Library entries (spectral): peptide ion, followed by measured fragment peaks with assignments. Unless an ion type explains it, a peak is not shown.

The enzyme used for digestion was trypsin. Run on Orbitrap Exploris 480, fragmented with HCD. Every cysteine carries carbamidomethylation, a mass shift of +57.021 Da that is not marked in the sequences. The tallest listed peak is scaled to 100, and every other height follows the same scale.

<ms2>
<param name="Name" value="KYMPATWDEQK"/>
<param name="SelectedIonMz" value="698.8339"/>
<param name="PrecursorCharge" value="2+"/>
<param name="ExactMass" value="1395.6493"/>
<moz>101.107 129.102 130.086 136.075 147.113 275.172 292.165 405.197 423.205 519.240 974.458 1105.498 1268.566 1269.566</moz>
<intensity>14 100 8 10 15 10 13 20 25 8 94 32 15 16</intensity>
<assignment>"a1" "y1-H2O" "y1-NH3" "Y immonium" "y1" "y2" "b2" "b3-H2O" "b3" "y4" "y8" "y9" "y10" "y10 13C"</assignment>
</ms2>
Estimated confidence: secure

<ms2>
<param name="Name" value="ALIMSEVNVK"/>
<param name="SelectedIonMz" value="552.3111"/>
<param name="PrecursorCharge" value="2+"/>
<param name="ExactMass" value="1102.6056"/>
<moz>102.055 104.053 129.102 130.087 147.113 157.133 185.129 191.085 217.137 219.080 245.133 298.213 360.227 459.292 675.367 806.407 919.491</moz>
<intensity>11 18 31 12 27 83 71 13 33 13 10 23 12 11 80 100 55</intensity>
<assignment>"E immonium" "M immonium" "y1-H2O" "y1-NH3" "y1" "a2" "b2" "internal MS-CO" "internal IM-CO" "internal MS" "internal IM" "b3" "y3" "y4" "y6" "y7" "y8"</assignment>
</ms2>
Estimated confidence: secure

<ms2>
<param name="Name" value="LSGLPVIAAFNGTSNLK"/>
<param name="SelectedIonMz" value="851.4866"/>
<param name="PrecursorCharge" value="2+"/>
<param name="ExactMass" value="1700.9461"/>
<moz>129.102 147.112 169.133 197.128 201.123 240.134 258.144 310.211 343.233 371.228 567.350 666.368 733.384 880.450 951.485 1022.524 1135.608 1234.685 1331.728</moz>
<intensity>12 8 15 23 9 35 39 13 39 12 8 24 13 21 34 46 36 11 100</intensity>
<assignment>"y1-H2O" "y1" "internal PV-CO" "internal PV" "b2" "b3-H2O" "b3" "internal LPV" "a4" "b4" "b6" "y13++" "y7" "y8" "y9" "y10" "y11" "y12" "y13"</assignment>
</ms2>
Estimated confidence: probable

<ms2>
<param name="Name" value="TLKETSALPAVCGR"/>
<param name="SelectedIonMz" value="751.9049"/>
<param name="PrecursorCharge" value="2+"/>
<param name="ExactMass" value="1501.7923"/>
<moz>187.144 215.138 240.134 258.145 343.235 392.170 454.267 472.276 573.327 644.837 659.329 731.389 742.902 743.405 772.414 826.469 843.451 844.469 930.483 1031.528 1142.561 1160.572 1288.669</moz>
<intensity>28 12 9 6 8 9 8 31 10 55 100 9 12 15 33 6 29 31 46 67 6 65 11</intensity>
<assignment>"a2" "b2" "internal KE-H2O" "internal KE" "b3" "y3" "b4-H2O" "b4" "b5" "y12++" "y6" "b7" "prec-H2O++" "prec-H2O++ 13C" "y7" "b8-H2O" "y8" "b8" "y9" "y10" "y11-H2O" "y11" "y12"</assignment>
</ms2>
Estimated confidence: secure